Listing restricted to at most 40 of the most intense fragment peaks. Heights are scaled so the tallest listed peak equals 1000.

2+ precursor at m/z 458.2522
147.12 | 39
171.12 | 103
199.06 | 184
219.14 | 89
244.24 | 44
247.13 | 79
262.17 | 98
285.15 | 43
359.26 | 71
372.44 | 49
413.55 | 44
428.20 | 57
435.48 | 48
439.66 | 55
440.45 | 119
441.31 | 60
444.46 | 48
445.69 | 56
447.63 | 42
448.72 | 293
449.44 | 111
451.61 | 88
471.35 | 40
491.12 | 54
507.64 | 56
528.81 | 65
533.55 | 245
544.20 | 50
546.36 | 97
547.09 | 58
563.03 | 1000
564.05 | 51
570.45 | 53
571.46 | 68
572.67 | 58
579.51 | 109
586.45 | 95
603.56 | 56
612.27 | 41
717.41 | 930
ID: VVMDVQPK
Confidence in the match: confident, 99%
Alternative assignments: none close
Formula: C40H70N10O12S
Theoretical neutral mass: 914.4895 Da
Mass error: +0.3 ppm
Cleavages seen: 6 of 7
Precursor neutral mass: 914.490 Da
Ion assignments:
147.12 | 39 y1
171.12 | 103 a2
199.06 | 184 b2
219.14 | 89 ?
244.24 | 44 y2
247.13 | 79 ?
262.17 | 98 ?
285.15 | 43 ?
359.26 | 71 y6^2
372.44 | 49 y3
413.55 | 44 ?
428.20 | 57 ?
435.48 | 48 ?
439.66 | 55 ?
440.45 | 119 ?
441.31 | 60 ?
444.46 | 48 ?
445.69 | 56 ?
447.63 | 42 ?
448.72 | 293 ?
449.44 | 111 p-H2O^2
451.61 | 88 ?
471.35 | 40 y4
491.12 | 54 ?
507.64 | 56 ?
528.81 | 65 ?
533.55 | 245 ?
544.20 | 50 ?
546.36 | 97 ?
547.09 | 58 ?
563.03 | 1000 ?
564.05 | 51 ?
570.45 | 53 ?
571.46 | 68 ?
572.67 | 58 ?
579.51 | 109 ?
586.45 | 95 y5
603.56 | 56 ?
612.27 | 41 ?
717.41 | 930 y6

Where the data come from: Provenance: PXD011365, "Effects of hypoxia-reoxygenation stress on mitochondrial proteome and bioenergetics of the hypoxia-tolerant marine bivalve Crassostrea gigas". Sample organism: Magallana gigas. Sample conditions: material: gill mitochondria. Proteolysis: trypsin. Fragmentation | CID. Fragment masses are of low resolution, good to about 0.5 m/z.